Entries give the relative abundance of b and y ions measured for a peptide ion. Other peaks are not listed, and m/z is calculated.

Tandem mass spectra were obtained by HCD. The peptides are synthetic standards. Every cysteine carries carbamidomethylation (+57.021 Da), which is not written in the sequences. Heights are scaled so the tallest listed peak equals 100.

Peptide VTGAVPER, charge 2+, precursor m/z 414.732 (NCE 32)
175.119 (13) "y1"
201.123 (14) "b2"
258.145 (2) "b3"
329.182 (5) "b4"
401.214 (38) "y3"
500.283 (13) "y4"
571.320 (10) "y5"
628.341 (100) "y6"
729.389 (40) "y7"

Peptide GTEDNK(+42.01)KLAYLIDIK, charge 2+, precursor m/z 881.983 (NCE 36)
147.113 (80) "y1"
159.076 (9) "b2"
260.197 (100) "y2"
375.224 (44) "y3"
403.146 (4) "b4"
488.308 (18) "y4"
517.189 (6) "b5"
601.392 (15) "y5"
687.294 (21) "b6"
764.455 (16) "y6"
815.389 (4) "b7"
835.492 (17) "y7"
928.473 (17) "b8"
948.576 (17) "y8"
999.511 (22) "b9"
1076.671 (9) "y9"
1162.574 (12) "b10"
1275.658 (4) "b11"

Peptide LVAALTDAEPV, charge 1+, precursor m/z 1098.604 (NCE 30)
213.160 (23) "b2"
215.139 (65) "y2"
284.197 (46) "b3"
355.234 (100) "b4"
468.318 (42) "b5"
530.246 (38) "y5"
569.366 (15) "b6"
684.393 (36) "b7"
755.430 (32) "b8"
884.472 (17) "b9"

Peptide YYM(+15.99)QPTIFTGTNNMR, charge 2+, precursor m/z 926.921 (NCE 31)
175.119 (3) "y1"
306.159 (2) "y2"
327.134 (11) "b2"
420.202 (2) "y3"
474.169 (22) "b3"
534.245 (3) "y4"
602.228 (7) "b4"
626.311 (6) "y11++"
635.293 (2) "y5"
692.314 (13) "y6"
793.362 (21) "y7"
940.431 (41) "y8"
1053.515 (9) "y9"
1154.562 (9) "y10"
1251.615 (100) "y11"
1379.674 (14) "y12"
1526.709 (1) "y13"

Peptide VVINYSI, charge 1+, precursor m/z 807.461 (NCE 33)
199.144 (100) "b2"
219.134 (14) "y2"
312.228 (27) "b3"
382.197 (15) "y3"
426.271 (33) "b4"
496.240 (3) "y4"
589.334 (25) "b5"
609.324 (4) "y5"
676.366 (4) "b6"

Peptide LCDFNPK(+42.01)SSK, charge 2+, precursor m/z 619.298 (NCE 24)
147.113 (2) "y1"
234.145 (5) "y2"
274.122 (46) "b2"
321.177 (11) "y3"
389.149 (19) "b3"
491.282 (2) "y4"
536.217 (5) "b4"
562.756 (50) "y9++"
588.335 (45) "y5"
650.260 (10) "b5"
702.378 (23) "y6"
849.446 (23) "y7"
917.419 (3) "b7"
964.473 (100) "y8"
1004.451 (1) "b8"
1124.504 (16) "y9"

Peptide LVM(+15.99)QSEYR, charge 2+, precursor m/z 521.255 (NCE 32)
175.119 (11) "y1"
213.160 (28) "b2"
338.182 (25) "y2"
360.195 (11) "b3"
415.179 (29) "y6++"
464.713 (13) "y7++"
467.225 (10) "y3"
554.257 (42) "y4"
682.315 (67) "y5"
829.351 (100) "y6"
928.419 (13) "y7"

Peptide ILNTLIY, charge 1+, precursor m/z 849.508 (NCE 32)
227.175 (11) "b2"
295.165 (9) "y2"
341.218 (100) "b3"
442.266 (79) "b4"
555.350 (82) "b5"
668.434 (8) "b6"